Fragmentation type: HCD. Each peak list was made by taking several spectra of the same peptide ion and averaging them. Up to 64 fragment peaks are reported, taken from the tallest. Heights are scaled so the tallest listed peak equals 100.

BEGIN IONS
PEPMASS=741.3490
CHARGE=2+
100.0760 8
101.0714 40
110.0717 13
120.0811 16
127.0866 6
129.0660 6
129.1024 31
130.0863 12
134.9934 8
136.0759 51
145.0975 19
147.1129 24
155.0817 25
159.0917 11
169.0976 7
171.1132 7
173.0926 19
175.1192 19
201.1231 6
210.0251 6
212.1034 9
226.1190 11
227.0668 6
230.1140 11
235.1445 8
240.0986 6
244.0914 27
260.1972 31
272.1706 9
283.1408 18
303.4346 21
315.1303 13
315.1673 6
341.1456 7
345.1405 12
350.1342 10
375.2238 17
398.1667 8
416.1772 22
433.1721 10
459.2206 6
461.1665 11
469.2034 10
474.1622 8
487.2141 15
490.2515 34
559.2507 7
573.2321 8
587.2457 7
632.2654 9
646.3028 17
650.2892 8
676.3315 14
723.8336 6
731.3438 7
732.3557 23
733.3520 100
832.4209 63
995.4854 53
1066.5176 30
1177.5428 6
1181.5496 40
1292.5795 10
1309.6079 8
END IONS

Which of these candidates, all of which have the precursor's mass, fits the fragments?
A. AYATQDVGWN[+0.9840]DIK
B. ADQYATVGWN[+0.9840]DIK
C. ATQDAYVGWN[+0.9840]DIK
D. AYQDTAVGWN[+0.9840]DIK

Selected: C, ATQDAYVGWN[+0.9840]DIK.

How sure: 0.99
Peaks accounted for:
147.11,y1
260.20,y2
375.22,y3
490.25,y4
676.33,y5
733.35,y6
832.42,y7
995.49,y8
1066.52,y9
1181.55,y10
1309.61,y11
173.09,b2
416.18,b4
487.21,b5
129.10,y1-H2O
130.09,y1-NH3
1292.58,y11-NH3
646.30,y11-H2O 2+
155.08,b2-H2O
283.14,b3-H2O
398.17,b4-H2O
469.20,b5-H2O
632.27,b6-H2O
731.34,b7-H2O
145.10,a2
459.22,a5
212.10,internal-TQ-H2O
230.11,internal-TQ
244.09,internal-QD
315.13,internal-QDA
345.14,internal-TQD
350.13,internal-DAY
474.16,internal-GWN[+0.9840]D
101.07,imm. Q
136.08,imm. Y
159.09,imm. W